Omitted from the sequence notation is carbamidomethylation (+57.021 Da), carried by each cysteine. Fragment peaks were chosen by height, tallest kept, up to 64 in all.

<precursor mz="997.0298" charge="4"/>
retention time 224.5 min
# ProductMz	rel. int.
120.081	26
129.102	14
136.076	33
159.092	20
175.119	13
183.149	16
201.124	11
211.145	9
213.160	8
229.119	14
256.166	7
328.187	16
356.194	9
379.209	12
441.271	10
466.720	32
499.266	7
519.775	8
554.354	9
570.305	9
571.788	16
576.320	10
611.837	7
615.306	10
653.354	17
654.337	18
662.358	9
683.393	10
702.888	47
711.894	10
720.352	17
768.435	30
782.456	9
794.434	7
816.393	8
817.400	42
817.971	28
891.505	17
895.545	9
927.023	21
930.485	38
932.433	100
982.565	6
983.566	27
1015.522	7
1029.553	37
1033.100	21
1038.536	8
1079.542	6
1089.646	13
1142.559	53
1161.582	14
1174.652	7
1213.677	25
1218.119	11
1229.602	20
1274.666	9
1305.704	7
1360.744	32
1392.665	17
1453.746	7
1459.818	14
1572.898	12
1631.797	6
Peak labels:
175.119 y1
720.352 y6
932.433 y8
466.720 y8++
571.788 y10++
1229.602 y11
615.306 y11++
1392.665 y12
256.166 b3
499.266 b5
570.305 b6
683.393 b7
782.456 b8
895.545 b9
982.565 b10
129.102 a2
120.081 Imm-F
136.076 Imm-Y
159.092 Imm-W
Plausible peptides:
- GVVGWALVLSSLAAWIYMAMKVFVYSPIPDSLSEER, 90%
Modified residues: none | Formula: C187H286N42O50S2 | From protein: Cytochrome c oxidase subunit 4 (780848, Q1HQ98) | Species: Bombyx mori | Order taken from the database: G1-V3, G4-W5, S11-V24, P27-I28, P29-D30, S31-E35

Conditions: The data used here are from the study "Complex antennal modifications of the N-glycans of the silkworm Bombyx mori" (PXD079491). Species of origin: Bombyx mori. Sample details: extract: HILIC glycopeptide enrichment, trypsin in-solution digest. Digestion: trypsin. Tandem mass spectra were obtained on Q Exactive HF by means of HCD fragmentation.